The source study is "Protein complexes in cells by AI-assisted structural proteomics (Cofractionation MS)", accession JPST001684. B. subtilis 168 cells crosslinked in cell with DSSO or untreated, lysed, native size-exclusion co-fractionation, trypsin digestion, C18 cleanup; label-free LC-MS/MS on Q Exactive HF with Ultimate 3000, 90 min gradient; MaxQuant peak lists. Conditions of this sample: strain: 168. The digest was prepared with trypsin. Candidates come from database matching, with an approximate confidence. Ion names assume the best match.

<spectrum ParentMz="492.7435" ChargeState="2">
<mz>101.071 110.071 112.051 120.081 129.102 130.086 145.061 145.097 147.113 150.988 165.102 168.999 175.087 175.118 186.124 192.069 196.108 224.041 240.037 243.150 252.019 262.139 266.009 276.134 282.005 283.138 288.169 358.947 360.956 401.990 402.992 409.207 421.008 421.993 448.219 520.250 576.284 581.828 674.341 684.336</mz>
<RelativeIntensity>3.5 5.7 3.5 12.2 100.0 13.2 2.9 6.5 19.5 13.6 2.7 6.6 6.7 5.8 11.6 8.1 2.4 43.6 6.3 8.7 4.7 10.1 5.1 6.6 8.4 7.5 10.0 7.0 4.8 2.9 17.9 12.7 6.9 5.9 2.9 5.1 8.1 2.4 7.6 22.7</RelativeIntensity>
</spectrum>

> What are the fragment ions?
- y_1 +K, 147.113
- y_2 +D, 262.139
- y_3 +F, 409.207
- y_5 +FQ, 684.336
- b_4, 448.219
- b_5 +Q, 576.284
- y_1-H2O, 129.102
- y_1-NH3, 130.086
- b_3-H2O, 283.138
- a_2, 145.061
- immonium Q, 101.071
- immonium F, 120.081

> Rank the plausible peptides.
DGKFQFDK
Probability: 99%